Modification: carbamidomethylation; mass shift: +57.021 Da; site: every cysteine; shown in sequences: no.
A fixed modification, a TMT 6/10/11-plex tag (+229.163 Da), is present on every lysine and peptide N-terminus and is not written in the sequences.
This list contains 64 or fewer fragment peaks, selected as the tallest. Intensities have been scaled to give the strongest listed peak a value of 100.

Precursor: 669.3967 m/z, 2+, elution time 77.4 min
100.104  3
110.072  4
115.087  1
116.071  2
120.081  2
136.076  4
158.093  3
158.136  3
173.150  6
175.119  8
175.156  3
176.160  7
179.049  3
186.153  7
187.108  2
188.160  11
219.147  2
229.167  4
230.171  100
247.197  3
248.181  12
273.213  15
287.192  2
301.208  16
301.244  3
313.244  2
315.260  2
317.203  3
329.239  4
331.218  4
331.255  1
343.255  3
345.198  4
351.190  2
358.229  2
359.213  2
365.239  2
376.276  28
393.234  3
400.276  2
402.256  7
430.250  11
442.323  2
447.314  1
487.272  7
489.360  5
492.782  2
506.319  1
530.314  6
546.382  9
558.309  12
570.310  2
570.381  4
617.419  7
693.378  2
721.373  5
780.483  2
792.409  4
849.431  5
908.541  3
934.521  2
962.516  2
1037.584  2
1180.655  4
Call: AEGAYAGLK
Estimated probability: 0.99
Modifications: only the fixed ones
Chemical formula: C55[13C]8H102N12[15N]2O17
Calculated monoisotopic mass: 1336.7756 Da
Precursor error: +2.4 ppm
Matched intensity: 64%
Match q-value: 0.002
Protein: Photosystem II Psb31 protein domain-containing protein (EHUX00137_LOCUS14896, A0A7S3S662)
Position in protein: 103-111
Organism: Emiliania huxleyi
Neutral mass: 1336.779 Da
Order not shown by the fragments: none
Annotation:
mz,ion
230.171,tag ion
376.276,y_1
301.208,b_1
273.213,a_1
558.309,b_4
430.250,b_2
546.382,y_3
487.272,b_3
617.419,y_4
402.256,a_2
530.314,a_4
721.373,b_5
849.431,b_7
489.360,y_2
792.409,b_6
136.076,Y immonium
908.541,y_7
693.378,a_5
780.483,y_5
1037.584,y_8
962.516,b_8
934.521,a_8

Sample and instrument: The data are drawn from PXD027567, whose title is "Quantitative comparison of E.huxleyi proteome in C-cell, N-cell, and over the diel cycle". The specimen is from Emiliania huxleyi. For digestion, trypsin was used. Fragmentation: HCD; instrument: Q Exactive HF.